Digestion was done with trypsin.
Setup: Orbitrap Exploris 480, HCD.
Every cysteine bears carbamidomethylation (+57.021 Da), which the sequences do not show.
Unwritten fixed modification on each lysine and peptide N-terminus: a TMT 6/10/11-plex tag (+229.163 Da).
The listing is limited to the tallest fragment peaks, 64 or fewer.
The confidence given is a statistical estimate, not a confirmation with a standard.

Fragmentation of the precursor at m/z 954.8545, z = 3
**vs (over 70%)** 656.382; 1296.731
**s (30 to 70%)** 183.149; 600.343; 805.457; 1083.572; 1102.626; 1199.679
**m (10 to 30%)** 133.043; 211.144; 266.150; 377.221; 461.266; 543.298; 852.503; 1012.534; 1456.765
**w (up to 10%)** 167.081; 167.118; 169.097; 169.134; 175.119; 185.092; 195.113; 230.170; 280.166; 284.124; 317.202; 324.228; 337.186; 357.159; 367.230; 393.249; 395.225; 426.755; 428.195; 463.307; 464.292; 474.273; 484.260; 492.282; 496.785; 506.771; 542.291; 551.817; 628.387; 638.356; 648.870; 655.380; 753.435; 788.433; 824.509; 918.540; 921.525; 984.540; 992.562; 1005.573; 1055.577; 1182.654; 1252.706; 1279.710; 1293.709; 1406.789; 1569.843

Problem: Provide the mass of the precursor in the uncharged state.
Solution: Subtract 1.00728 from the m/z and multiply the result by 3: 2861.542 Da.

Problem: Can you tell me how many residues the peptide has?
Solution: Residue count: 24.

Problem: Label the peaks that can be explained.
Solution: 175.119 y1 | 805.457 y7 | 918.540 y8 | 1005.573 y9 | 1102.626 y10 | 551.817 y10^2+ | 1199.679 y11 | 600.343 y11^2+ | 1296.731 y12 | 648.870 y12^2+ | 1456.765 y13 | 1569.843 y14 | 317.202 b1 | 543.298 b3 | 656.382 b4 | 753.435 b5 | 852.503 b6 | 1012.534 b7 | 1083.572 b8 | 1293.709 b10 | 1406.789 b11 | 788.433 y7-17 | 1182.654 y11-17 | 1279.710 y12-17 | 628.387 a4 | 824.509 a6 | 984.540 a7 | 1055.577 a8 | 167.081 internal PS-18 | 167.118 internal PP-28 | 169.097 internal AP | 183.149 internal LP-28 | 185.092 internal PS | 195.113 internal PP | 211.144 internal LP | 324.228 internal PII | 357.159 internal PVC | 428.195 internal PVCA | 484.260 internal PIIC | 492.282 internal PPPSI | 133.043 C(cam) immonium | 230.170 tag ion

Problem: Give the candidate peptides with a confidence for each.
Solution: SPELPVCAPIICPPPSIPTFATLR
Confidence: secure